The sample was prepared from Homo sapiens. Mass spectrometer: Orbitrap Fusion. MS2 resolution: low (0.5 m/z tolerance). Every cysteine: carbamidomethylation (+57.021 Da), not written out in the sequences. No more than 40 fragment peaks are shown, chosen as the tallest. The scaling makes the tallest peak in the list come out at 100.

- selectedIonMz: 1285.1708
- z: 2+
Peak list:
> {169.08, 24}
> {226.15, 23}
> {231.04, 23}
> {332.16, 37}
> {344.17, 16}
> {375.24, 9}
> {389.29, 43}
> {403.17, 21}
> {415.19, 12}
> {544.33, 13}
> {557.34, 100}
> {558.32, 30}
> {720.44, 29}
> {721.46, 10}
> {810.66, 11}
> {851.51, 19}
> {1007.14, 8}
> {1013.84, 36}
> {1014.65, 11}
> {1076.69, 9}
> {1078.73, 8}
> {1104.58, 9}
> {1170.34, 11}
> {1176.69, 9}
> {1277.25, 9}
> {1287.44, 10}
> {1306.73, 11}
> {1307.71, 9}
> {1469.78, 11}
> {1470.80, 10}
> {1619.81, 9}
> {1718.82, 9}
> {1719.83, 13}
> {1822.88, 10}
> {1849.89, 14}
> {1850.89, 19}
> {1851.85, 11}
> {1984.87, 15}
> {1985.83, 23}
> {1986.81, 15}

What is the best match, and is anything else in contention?
TELAEPIAIR(+10.01)PTSETVMYPAYAK(+8.01)
Confidence: near certain

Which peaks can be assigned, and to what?
ion	m/z
y5+	557.34
y3+	389.29
y18++	1013.84
y5+ M+1	558.32
y6+	720.44
y2+	226.15
b2+	231.04
b17+ M+1	1850.89
y7+	851.51
b3+	344.17
b17+	1849.89
b5+	544.33
b4+	415.19
y21++	1170.34
b15++	810.66
y6+ M+1	721.46
b16+	1718.82
b10+	1104.58
a10+	1076.69
b15+	1619.81
b18++	1007.14